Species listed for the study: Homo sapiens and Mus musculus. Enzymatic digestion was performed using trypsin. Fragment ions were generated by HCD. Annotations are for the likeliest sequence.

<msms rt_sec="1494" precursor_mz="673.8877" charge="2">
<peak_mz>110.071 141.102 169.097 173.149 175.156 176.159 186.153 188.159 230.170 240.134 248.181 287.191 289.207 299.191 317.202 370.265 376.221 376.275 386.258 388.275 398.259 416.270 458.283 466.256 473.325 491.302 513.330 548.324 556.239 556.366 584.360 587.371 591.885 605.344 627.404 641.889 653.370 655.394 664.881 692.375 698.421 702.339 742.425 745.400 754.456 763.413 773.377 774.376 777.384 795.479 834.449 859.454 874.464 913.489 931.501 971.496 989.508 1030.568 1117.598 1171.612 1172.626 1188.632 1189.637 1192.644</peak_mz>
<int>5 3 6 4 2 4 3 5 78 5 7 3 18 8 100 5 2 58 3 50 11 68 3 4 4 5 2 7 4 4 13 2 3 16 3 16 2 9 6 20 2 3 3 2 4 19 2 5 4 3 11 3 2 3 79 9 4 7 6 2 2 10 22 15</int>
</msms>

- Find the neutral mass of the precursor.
  The m/z less the proton mass (1.00728), all multiplied by 2, is 1345.761 Da.

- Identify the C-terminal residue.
  That is lysine (K).

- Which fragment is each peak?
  {"317.202": "b1", "931.501": "y8", "230.170": "intact tag", "416.270": "b2", "376.275": "y1", "388.275": "a2", "692.375": "y5", "763.413": "y6", "289.207": "a1", "605.344": "y4", "584.360": "b4", "834.449": "y7", "398.259": "b2-H2O", "655.394": "b5", "971.496": "b9", "548.324": "y3", "1030.568": "y9", "169.097": "int PA", "664.881": "parent-H2O++", "240.134": "int PAA", "491.302": "y2", "466.256": "y8++", "556.366": "a4", "913.489": "y8-H2O", "742.425": "b6", "141.102": "int PA-CO", "627.404": "a5", "745.400": "y6-H2O"}

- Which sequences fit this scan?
  (tmt)-SVPAASGGDK(tmt)
Est. probability: 99%

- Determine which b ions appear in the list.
  b1, b2, b4, b5, b6 and b9.

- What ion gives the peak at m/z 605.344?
  Peak m/z 605.344 -> y4: the last 4 residues (GGDK), charge 1+.

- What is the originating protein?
  Neurabin-2 (Ppp1r9b, Q6R891, Mus musculus), residues 154 to 163.